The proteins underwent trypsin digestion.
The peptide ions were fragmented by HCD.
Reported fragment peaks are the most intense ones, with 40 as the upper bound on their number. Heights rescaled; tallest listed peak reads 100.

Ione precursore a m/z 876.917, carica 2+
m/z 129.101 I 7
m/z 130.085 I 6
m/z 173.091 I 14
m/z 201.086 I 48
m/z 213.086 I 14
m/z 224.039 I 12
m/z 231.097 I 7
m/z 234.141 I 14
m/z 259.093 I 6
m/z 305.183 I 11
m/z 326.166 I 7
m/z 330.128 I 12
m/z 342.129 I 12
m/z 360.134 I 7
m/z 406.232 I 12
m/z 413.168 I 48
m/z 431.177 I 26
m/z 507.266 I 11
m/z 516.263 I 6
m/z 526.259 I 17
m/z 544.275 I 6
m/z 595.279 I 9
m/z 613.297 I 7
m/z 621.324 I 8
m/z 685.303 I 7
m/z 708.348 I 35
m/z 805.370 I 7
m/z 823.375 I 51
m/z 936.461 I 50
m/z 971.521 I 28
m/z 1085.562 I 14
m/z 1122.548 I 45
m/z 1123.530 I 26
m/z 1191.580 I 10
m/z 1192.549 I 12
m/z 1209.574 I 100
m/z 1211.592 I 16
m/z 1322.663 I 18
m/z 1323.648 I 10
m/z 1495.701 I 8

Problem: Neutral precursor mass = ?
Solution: In daltons, 1751.819, from (m/z − 1.00728) × 2.

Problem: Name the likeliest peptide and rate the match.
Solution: {"AEETISWLDSNTTASK": "99%"}

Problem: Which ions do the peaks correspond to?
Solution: 234.141 y2; 305.183 y3; 406.232 y4; 621.324 y6; 708.348 y7; 823.375 y8; 936.461 y9; 1122.548 y10; 1209.574 y11; 1322.663 y12; 201.086 b2; 330.128 b3; 431.177 b4; 129.101 y1-H2O; 130.085 y1-NH3; 805.370 y8-H2O; 1191.580 y11-H2O; 1192.549 y11-NH3; 413.168 b4-H2O; 526.259 b5-H2O; 173.091 a2; 213.086 int(ET-H2O); 231.097 int(ET); 259.093 int(EE)

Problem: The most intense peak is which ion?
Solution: At m/z 1209.574: y11, corresponding to the last 11 residues (SWLDSNTTASK), charge 1+.

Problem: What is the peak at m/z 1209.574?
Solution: The peak at m/z 1209.574 is y11: the last 11 residues (SWLDSNTTASK), charge 1+.

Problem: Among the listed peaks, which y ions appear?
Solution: y2, y3, y4, y6, y7, y8, y9, y10, y11 and y12.